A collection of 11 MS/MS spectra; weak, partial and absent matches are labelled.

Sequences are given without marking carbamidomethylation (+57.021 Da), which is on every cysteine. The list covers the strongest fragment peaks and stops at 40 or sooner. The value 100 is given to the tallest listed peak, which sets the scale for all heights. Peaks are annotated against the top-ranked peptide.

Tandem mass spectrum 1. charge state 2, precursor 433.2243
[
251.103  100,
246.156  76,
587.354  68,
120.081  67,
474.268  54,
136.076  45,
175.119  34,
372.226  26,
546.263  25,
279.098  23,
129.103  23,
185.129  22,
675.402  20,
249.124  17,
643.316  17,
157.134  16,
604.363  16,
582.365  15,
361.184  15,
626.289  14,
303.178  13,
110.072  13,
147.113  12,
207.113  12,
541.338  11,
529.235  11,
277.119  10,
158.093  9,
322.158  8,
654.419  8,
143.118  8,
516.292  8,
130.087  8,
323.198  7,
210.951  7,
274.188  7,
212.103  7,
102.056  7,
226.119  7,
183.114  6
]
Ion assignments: 175.119 y1 +R, 246.156 y2 +A, 361.184 y3 +D, 474.268 y4 +L, 587.354 y5 +I, 279.098 b2 +DY, 158.093 y1-NH3, 251.103 a2, 136.076 immonium Y
Suggested sequence: DYILDAR
Certainty: firm, 99%

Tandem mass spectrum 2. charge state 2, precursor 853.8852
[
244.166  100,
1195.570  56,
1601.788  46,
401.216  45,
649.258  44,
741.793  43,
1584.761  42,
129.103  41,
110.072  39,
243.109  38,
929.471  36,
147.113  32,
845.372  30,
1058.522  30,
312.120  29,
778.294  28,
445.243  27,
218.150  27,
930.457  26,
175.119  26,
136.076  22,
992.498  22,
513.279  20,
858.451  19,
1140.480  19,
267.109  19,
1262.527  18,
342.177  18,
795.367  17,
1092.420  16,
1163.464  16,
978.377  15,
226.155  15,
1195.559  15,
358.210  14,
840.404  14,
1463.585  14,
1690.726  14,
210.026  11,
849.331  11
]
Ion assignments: 147.113 y1 +K, 244.166 y2 +P, 358.210 y3 +N, 445.243 y4 +S, 929.471 y9, 1058.522 y10 +E, 1195.570 y11 +H, 312.120 b3 +[Gln->pyro-Glu]-QEA, 649.258 b6 +AEH, 778.294 b7 +E, 849.331 b8 +A, 978.377 b9 +E, 1092.420 b10 +N, 1163.464 b11 +A, 1262.527 b12 +V, 1463.585 b14 +SN, 129.103 y1-H2O, 226.155 y2-H2O, 845.372 precursor-NH3^2, 267.109 int. EH, 110.072 immonium H
Suggested sequence: [Gln->pyro-Glu]-QEAAEHEAENAVSNPK
Certainty: firm, 99%
From protein: Uncharacterized protein (Tb09.160.1310, Q38FQ5)

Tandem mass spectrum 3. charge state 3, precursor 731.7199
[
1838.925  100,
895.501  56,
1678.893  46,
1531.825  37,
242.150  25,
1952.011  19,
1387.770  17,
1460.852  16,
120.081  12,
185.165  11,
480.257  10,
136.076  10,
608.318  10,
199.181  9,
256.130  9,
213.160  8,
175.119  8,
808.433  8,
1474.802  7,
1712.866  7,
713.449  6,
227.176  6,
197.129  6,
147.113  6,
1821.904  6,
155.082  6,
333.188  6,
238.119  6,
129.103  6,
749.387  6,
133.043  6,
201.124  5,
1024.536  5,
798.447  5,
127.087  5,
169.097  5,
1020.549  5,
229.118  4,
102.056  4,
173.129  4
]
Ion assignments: 175.119 y1 +R, 713.449 y6, 1387.770 y12, 1474.802 y13 +S, 1531.825 y14 +G, 1678.893 y15 +F, 1838.925 y16 +C, 1952.011 y17 +I, 242.150 b3 +GAL, 1821.904 y16-NH3, 1024.536 y18-NH3^2, 199.181 int. LI-CO, 201.124 int. DL-CO, 227.176 int. LI, 229.118 int. DL, 120.081 immonium F, 133.043 immonium C(cam)
Suggested sequence: GALICFGSPFTLTDLTARPR
Certainty: good, 90%

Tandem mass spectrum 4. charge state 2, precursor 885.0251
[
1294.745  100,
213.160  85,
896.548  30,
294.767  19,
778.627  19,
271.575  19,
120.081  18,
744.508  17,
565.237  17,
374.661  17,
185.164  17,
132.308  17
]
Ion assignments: 896.548 y8, 1294.745 y12, 213.160 b2 +VL, 185.164 a2
Suggested sequence: VLVYPVAMPLGLLLDR
Certainty: tentative, 60%
Alternative assignments: something else (tentative, 40%)

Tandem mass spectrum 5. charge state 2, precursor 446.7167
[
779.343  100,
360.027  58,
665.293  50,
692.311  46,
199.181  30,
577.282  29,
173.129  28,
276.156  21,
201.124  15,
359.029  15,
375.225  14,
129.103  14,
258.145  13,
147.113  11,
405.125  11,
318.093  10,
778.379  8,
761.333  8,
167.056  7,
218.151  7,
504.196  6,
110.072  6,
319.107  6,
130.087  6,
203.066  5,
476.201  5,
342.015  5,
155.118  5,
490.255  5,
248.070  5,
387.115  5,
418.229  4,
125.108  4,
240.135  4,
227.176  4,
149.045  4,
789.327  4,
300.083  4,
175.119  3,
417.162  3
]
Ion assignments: 147.113 y1 +K, 276.156 y2 +E, 375.225 y3 +V, 490.255 y4 +D, 577.282 y5 +S, 692.311 y6 +D, 779.343 y7 +S, 201.124 b2 +LS, 129.103 y1-H2O, 130.087 y1-NH3, 258.145 y2-H2O, 761.333 y7-H2O, 173.129 a2, 203.066 int. SD, 300.083 int. DSD-H2O, 318.093 int. DSD, 405.125 int. SDSD, 417.162 int. DSDV
Suggested sequence: LSDSDVEK
Certainty: firm, 99%
From protein: 65 kDa invariant surface glycoprotein (10C8.460, Q587F0)

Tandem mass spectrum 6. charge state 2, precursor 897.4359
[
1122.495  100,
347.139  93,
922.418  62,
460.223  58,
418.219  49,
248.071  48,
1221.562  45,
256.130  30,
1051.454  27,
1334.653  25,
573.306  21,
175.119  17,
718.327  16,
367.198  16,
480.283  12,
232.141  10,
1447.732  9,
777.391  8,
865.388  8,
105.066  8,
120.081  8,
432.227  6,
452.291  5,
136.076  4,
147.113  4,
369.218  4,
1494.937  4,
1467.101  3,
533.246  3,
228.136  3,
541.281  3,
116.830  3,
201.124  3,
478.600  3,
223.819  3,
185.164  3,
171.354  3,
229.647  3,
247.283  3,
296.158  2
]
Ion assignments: 175.119 y1 +R, 232.141 y2 +G, 418.219 y3 +W, 533.246 y4 +D, 718.327 y6 +GQ, 865.388 y7 +F, 922.418 y8 +G, 1051.454 y9 +E, 1122.495 y10 +A, 1221.562 y11 +V, 1334.653 y12 +I, 1447.732 y13 +I, 248.071 b2 +SC, 347.139 b3 +V, 460.223 b4 +I, 573.306 b5 +I, 432.227 a4, 120.081 immonium F
Suggested sequence: SCVIIVAEGFGQDWGR
Certainty: firm, 99%
From protein: ATP-dependent 6-phosphofructokinase (pfk, O15648)

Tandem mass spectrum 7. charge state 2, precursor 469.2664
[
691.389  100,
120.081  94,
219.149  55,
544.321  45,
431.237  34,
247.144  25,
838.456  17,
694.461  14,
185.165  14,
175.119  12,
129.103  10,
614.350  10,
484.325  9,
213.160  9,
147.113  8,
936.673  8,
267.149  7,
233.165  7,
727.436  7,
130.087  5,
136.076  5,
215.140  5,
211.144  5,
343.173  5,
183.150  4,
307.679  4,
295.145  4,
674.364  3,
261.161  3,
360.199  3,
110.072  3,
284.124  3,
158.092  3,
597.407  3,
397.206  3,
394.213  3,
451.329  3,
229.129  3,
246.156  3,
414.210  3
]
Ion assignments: 175.119 y1 +R, 246.156 y2 +A, 360.199 y3 +N, 431.237 y4 +A, 544.321 y5 +L, 691.389 y6 +F, 838.456 y7 +F, 247.144 b2 +VF, 394.213 b3 +F, 158.092 y1-NH3, 343.173 y3-NH3, 414.210 y4-NH3, 674.364 b6-H2O, 219.149 a2, 233.165 int. FL-CO, 261.161 int. FL, 267.149 int. FF-CO, 295.145 int. FF, 120.081 immonium F
Suggested sequence: VFFLANAR
Certainty: firm, 99%
From protein: Dipeptidyl-peptidase 8-like serine peptidase (Tb10.6k15.3800, Q38AR6)

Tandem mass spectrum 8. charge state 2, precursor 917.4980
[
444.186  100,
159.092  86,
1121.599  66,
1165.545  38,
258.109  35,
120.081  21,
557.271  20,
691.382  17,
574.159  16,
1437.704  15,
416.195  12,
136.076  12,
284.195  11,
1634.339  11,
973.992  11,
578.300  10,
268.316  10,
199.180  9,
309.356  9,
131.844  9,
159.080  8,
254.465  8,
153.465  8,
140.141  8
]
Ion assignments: 578.300 y4, 691.382 y5 +L, 1121.599 y9, 1437.704 y12 +DNS, 284.195 b3 +VAI, 120.081 immonium F, 136.076 immonium Y
Suggested sequence: VAIIDNSPVAYLFQQR
Certainty: good, 90%
From protein: FCP1 homology domain-containing protein (Tb03.30P12.1170, Q57ZA0)

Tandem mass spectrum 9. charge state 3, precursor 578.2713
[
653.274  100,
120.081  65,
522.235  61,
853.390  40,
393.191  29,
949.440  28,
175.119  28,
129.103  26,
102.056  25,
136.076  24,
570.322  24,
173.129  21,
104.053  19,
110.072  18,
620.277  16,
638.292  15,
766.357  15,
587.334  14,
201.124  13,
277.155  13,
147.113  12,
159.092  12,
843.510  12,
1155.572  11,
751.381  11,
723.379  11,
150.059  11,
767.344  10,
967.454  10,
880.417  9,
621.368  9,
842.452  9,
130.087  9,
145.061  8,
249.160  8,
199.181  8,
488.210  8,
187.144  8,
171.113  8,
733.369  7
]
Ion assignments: 175.119 y1 +R, 393.191 y3 +SM, 522.235 y4 +E, 653.274 y5 +M, 766.357 y6 +L, 853.390 y7 +S, 638.292 b6, 751.381 b7 +L, 880.417 b8 +E, 967.454 b9 +S, 733.369 b7-H2O, 949.440 b9-H2O, 201.124 a2, 723.379 a7, 145.061 int. GS, 102.056 immonium E, 104.053 immonium M, 110.072 immonium H
Suggested sequence: IDHQGSLESLMESMR
Certainty: firm, 99%
From protein: Glycosylphosphatidylinositol (GPI) anchor, putative (Tb04.29M18.520, Q583K1)

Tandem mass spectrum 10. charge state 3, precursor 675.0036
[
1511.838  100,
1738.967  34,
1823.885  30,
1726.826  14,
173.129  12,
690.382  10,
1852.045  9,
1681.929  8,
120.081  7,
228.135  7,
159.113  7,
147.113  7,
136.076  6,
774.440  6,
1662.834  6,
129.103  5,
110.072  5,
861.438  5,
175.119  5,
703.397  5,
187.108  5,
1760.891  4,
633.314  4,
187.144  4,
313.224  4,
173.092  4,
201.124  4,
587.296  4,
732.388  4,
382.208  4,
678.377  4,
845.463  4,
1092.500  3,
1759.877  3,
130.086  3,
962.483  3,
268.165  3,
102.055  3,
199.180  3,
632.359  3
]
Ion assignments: 147.113 y1 +K, 632.359 y6, 703.397 y7 +A, 774.440 y8 +A, 845.463 y9 +A, 187.108 b2 +SV, 129.103 y1-H2O, 130.086 y1-NH3, 159.113 a2, 102.055 immonium E, 136.076 immonium Y
Suggested sequence: SVADGIGYAGSAEAAADLGSIK
Certainty: good, 90%
From protein: Ubiquitin carboxyl-terminal hydrolase, putative (Tb06.5F5.130, Q583R5)

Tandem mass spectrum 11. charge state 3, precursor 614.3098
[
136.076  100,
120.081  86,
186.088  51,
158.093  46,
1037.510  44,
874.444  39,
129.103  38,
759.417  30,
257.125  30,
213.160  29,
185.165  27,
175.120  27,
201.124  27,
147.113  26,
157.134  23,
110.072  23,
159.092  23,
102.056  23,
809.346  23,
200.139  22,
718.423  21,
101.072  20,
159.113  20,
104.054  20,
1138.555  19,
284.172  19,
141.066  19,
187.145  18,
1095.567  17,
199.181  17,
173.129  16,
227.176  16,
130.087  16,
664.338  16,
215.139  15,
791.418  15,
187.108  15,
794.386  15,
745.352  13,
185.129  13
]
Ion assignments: 147.113 y1 +K, 284.172 y2 +H, 759.417 y7, 874.444 y8 +D, 1037.510 y9 +Y, 1138.555 y10 +T, 186.088 b2 +NA, 257.125 b3 +A, 129.103 y1-H2O, 130.087 y1-NH3, 158.093 a2, 157.134 int. AL-CO, 159.113 int. SV-CO, 173.129 int. LS-CO, 185.129 int. AL, 187.108 int. SV, 201.124 int. LS, 110.072 immonium H, 120.081 immonium F, 136.076 immonium Y
Suggested sequence: NAALSVFTYDGFTGIHK
Certainty: firm, 99%
From protein: Uncharacterized protein (Tb04.5E12.280, Q580E3)

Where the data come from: Derived from Trypanosoma brucei. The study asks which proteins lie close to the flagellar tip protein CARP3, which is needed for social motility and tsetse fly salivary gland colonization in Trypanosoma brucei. enzyme=trypsin. Instrument: Q Exactive. Fragments with a clear isotope pattern were recalculated as singly charged ions.